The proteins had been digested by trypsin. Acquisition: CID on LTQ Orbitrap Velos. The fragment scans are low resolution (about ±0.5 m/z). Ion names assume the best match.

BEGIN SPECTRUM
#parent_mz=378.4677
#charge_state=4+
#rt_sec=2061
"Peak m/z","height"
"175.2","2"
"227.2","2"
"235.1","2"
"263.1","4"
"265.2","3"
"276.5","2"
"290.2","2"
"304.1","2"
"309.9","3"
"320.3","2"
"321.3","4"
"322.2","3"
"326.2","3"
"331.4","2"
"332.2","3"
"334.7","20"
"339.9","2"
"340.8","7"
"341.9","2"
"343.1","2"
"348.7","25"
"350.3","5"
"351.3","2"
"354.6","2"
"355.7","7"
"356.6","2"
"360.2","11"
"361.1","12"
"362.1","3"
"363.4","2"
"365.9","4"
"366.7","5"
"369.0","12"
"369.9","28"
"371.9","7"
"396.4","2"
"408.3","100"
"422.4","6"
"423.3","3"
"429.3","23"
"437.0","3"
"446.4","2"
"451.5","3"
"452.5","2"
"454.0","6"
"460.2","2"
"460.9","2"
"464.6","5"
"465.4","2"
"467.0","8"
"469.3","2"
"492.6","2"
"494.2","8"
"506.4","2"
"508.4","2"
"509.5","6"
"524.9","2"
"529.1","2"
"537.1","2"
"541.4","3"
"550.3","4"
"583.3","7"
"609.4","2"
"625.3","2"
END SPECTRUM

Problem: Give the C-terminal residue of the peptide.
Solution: The residue is arginine (R).

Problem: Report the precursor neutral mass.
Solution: 1509.842 Da = 4 × (m/z − 1.00728).

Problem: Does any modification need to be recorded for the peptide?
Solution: No modifications to list.

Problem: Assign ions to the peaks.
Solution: 408.3 y7++; 348.7 b6++; 583.3 b5; 550.3 y4

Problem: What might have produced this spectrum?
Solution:
- KLINNIAHGEVFR (prob. 0.90)

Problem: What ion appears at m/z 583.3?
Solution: m/z 583.3, ion b5, the first 5 residues (KLINN), charge 1+.

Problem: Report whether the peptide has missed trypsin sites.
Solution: 1, on the C-terminal side of K1.

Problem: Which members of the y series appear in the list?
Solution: y4 and y7.

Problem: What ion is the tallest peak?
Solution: The peak at m/z 408.3 is assigned to y7++, which represents the last 7 residues (AHGEVFR), charge 2+.